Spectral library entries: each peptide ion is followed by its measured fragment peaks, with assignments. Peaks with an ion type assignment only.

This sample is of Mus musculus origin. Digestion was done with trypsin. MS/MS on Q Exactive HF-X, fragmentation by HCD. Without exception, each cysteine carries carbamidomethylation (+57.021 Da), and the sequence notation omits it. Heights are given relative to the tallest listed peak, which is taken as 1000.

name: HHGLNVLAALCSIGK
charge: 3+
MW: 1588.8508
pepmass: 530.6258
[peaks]
- 110.072,172 (Imm-H)
- 129.102,250 (y1-H2O)
- 147.113,111 (y1)
- 157.133,110 (int LA-CO)
- 185.129,104 (int LA)
- 204.134,165 (y2)
- 275.125,162 (b2)
- 280.141,274 (b5 2+)
- 329.675,433 (b6 2+)
- 386.217,221 (b7 2+)
- 404.252,150 (y4)
- 421.736,192 (b8 2+)
- 474.240,506 (int LCSI)
- 559.275,548 (b5)
- 564.282,325 (y5)
- 630.344,124 (a6)
- 658.343,1000 (b6)
- 677.365,299 (y6)
- 748.404,380 (y7)
- 819.438,824 (y8)
- 932.522,107 (y9)
Match probability: 0.99